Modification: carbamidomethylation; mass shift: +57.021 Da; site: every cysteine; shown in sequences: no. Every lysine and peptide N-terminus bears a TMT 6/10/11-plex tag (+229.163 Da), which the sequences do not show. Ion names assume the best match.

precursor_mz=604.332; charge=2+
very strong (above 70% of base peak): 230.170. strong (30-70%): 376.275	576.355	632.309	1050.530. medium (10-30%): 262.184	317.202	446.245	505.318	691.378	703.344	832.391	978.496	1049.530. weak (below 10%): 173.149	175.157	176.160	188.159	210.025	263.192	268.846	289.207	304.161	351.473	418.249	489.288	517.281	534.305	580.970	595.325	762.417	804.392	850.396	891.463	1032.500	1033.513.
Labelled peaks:
y1 +K 376.28
y2 +E 505.32
y3 +A 576.36
y4 +D 691.38
y5 +A 762.42
y6 +E 891.46
b1 +S 317.20
b2 +E 446.25
b3 +A 517.28
b4 +D 632.31
b5 +A 703.34
b6 +E 832.39
a1 289.21
a2 418.25
a3 489.29
a6 804.39
parent-H2O²⁺ 595.33
tag ion 230.17
Suggested sequence: SEADAEK
Posterior probability: 0.99
PTMs: only the fixed ones
Matched intensity: 70%
From protein: Nucleolin (Ncl, P09405)
Species: Mus musculus
Neutral mass: 1206.649 Da
Residues whose order the peaks leave open: none

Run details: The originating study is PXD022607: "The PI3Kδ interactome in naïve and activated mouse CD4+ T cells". The biological source of the sample is Mus musculus. Proteins were cut into peptides with trypsin. Instrument and fragmentation method: Q Exactive Plus, HCD.